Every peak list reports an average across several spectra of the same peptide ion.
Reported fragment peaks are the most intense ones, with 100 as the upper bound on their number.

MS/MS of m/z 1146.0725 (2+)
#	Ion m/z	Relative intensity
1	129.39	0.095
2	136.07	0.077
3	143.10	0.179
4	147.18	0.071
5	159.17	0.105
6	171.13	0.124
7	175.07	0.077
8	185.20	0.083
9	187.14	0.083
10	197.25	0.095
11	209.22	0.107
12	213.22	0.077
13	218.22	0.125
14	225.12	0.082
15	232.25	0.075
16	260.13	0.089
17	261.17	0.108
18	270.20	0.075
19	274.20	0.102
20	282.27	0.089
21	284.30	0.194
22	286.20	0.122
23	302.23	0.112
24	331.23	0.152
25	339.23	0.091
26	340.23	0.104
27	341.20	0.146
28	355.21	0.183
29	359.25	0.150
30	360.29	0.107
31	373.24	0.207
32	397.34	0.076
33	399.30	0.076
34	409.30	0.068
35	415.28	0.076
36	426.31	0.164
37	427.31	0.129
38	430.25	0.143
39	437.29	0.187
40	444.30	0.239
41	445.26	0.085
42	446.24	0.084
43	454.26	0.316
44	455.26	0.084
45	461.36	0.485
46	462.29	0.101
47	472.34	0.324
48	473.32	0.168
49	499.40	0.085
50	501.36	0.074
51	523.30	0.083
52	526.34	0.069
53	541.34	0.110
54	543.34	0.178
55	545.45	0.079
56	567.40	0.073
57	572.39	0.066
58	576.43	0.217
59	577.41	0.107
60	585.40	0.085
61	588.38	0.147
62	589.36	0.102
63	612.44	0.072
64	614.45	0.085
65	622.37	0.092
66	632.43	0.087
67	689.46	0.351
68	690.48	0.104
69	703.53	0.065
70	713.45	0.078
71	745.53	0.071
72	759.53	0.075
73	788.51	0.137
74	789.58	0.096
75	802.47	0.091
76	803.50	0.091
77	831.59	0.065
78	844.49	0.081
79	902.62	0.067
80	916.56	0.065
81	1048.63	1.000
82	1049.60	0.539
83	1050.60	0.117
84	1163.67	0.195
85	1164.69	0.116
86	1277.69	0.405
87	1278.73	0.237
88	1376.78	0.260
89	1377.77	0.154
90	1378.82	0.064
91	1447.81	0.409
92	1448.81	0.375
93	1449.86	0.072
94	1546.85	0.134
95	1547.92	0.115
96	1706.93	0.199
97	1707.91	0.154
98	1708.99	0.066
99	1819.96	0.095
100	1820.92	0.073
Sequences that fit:
1) GIDSVIC[Carbamidomethyl]VAVNDPYVLDGWAK (prob. 99%)
Elemental formula: C103H159N25O32S | Residues the ladder does not order: G1-I2, P13-Y14, G18-W19
Annotated peaks:
| m/z | ion |
|---|---|
| 1048.63 | y9 |
| 1049.60 | y9 13C |
| 461.36 | y4 |
| 1447.81 | y13 |
| 1277.69 | y11 |
| 1448.81 | y13 13C |
| 689.46 | y6 |
| 472.34 | b5 |
| 454.26 | b5-18 |
| 1376.78 | y12 |
| 444.30 | a5 or y4-17 |
| 1278.73 | y11 13C |
| 576.43 | y5 |
| 373.24 | b4 |
| 1706.93 | y15 |
| 1163.67 | y10 |
| 355.21 | b4-18 |
| 143.10 | a2 |
| 1377.77 | y12 13C |
| 1707.91 | y15 13C |
| 788.51 | y7 |
| 1546.85 | y14 |
| 218.22 | y2 |
| 171.13 | b2 |
| 286.20 | b3 |
| 1164.69 | y10 13C |
| 1547.92 | y14 13C |
| 577.41 | y5 13C |
| 159.17 | Imm-W |
| 690.48 | y6 13C |
| 462.29 | y4 13C |
| 1819.96 | y16 |
| 585.40 | b6 |
| 455.26 | b5-18 13C |
| 844.49 | b8 |
| 136.07 | Imm-Y |
| 1820.92 | y16 13C |
| 567.40 | b6-18 |
| 147.18 | y1 |
| 745.53 | b7 |

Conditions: Sample organism: Zea mays. Fragmentation was carried out by HCD. Expect fragment mass errors of up to 0.5 m/z.